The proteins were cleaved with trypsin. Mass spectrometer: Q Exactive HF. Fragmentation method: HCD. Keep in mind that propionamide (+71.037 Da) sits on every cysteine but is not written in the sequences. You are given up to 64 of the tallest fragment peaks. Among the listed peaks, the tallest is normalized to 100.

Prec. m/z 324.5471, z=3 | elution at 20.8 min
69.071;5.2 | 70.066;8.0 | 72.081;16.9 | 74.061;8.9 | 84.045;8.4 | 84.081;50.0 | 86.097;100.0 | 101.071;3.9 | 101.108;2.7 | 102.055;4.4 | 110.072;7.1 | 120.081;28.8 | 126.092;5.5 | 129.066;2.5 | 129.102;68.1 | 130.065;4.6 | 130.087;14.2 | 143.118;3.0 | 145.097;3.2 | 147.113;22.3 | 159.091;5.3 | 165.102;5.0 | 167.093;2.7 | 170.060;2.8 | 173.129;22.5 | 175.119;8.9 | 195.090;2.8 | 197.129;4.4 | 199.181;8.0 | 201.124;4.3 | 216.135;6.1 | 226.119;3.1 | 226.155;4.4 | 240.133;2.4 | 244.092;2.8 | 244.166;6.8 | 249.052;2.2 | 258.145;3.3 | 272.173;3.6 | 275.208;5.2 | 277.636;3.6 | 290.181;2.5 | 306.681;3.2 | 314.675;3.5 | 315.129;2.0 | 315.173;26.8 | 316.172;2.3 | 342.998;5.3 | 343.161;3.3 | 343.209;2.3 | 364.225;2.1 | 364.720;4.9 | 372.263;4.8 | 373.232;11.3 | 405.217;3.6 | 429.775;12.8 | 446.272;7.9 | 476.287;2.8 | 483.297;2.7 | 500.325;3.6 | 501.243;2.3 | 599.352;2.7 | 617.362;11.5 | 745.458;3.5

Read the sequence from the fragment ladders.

Precursor at m/z 324.5471 and 3+, hence neutral mass 970.619 Da.

Reading from the C-terminal end, the y series starts at water plus a proton (19.018):
y1 147.113: +128.095 = K
y2 275.208: +128.095 = K
y 617.362: +342.154 = an unassigned stretch
y 745.458: +128.096 = K
Delta mass, final y ion to intact peptide (MH+): 226.17 = tentatively L/I + L/I

So far the sequence reads <226.17>K<342.154>KK, with masses in place of the unread parts.

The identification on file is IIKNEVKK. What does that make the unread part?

226.17 = II (calculated 226.168)
342.154 = NEV (calculated 342.154)
Peptide mass: 970.618 Da (calculated).

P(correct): 0.99
Peak annotations: imm. L/I (86.097), y1-H2O (129.102), imm. K-NH3 (84.081), y1 (147.113), imm. V (72.081), y1-NH3 (130.087), y7^2 (429.775), y5 (617.362), y6^2 (373.232), y1^2 (74.061), imm. E-H2O (84.045), a2 (199.181), y2 (275.208), y6-NH3^2 (364.720), b4-H2O^2 (226.155), imm. E (102.055), y6 (745.458), int NEV (343.161), y5-H2O (599.352), imm. K (101.108), y6-H2O^2 (364.225)